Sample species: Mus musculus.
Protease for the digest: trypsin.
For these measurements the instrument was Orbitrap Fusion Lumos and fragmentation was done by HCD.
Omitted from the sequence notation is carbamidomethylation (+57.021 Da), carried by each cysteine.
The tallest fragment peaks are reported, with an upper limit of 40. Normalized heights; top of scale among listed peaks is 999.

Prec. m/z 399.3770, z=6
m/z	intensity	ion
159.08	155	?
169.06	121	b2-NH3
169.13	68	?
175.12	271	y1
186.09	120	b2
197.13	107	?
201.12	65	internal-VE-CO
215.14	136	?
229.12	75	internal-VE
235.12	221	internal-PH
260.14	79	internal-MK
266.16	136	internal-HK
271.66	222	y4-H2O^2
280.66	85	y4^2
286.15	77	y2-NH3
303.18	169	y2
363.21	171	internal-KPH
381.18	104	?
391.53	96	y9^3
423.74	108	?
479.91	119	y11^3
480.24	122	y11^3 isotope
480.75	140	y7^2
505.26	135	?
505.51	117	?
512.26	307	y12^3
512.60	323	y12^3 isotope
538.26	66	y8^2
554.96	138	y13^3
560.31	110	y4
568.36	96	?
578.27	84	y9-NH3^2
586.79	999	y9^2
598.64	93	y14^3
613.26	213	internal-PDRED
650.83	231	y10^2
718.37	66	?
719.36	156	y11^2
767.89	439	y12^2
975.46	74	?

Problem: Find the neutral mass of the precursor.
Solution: By the relation M = (m/z − 1.00728) × 6, M is 2390.218 Da.

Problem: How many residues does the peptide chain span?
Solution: Residues: 20.

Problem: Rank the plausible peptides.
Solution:
1) GQAVELMKPHKPDREDEKQR 0.99

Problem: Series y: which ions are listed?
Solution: y1, y2, y4, y7, y8, y9, y10, y11, y12, y13 and y14.